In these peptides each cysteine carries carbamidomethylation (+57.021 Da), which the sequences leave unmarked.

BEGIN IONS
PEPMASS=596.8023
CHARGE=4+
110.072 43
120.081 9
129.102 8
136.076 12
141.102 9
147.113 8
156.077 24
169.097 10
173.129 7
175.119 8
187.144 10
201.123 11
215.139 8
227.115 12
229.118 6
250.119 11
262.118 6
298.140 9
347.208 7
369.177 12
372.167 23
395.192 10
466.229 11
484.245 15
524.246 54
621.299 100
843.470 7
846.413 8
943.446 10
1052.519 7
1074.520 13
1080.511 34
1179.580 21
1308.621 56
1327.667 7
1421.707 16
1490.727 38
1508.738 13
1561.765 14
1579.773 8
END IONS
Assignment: YAHLTDELHVEISALAPPAEAH (strong); or YAHLTDELHVEISAIAPPAEAH (very weak)
Leucine and isoleucine cannot be told apart here.
Modified residues: none; Molecular formula: C107H162N28O34; Monoisotopic mass: 2383.1808 Da; Precursor error: -0.3 ppm; Backbone bonds with an ion: 12 of 21; Precursor neutral mass: 2383.180 Da; Peptide ends: one end was not made by the enzyme
Assigned peaks under the best match:
156.077  y1
227.115  y2
524.246  y5
621.299  y6
372.167  b3
943.446  b8
1080.511  b9
1179.580  b10
1308.621  b11
1421.707  b12
1508.738  b13
1579.773  b14
1490.727  b13-H2O
1561.765  b14-H2O
1052.519  a9
141.102  int(AP-CO)
169.097  int(AP)
173.129  int(IS-CO)
187.144  int(LT-CO)
201.123  int(IS)
215.139  int(LT)
229.118  int(VE)
298.140  int(PAE)
369.177  int(PAEA)
395.192  int(PPAE)
466.229  int(PPAEA)
110.072  immonium H
136.076  immonium Y

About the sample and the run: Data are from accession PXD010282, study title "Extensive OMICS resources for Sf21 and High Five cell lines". The study covers Spodoptera frugiperda and Trichoplusia ni. Sample details: strain: Sf21; material: cells; extract: tryptic peptides, high pH reversed-phase prefractionated; method: MaxQuant Andromeda peak list, HCD FTMS. Cleaved with trypsin. Fragment peaks have been charge-reduced to 1+ wherever their charge could be determined.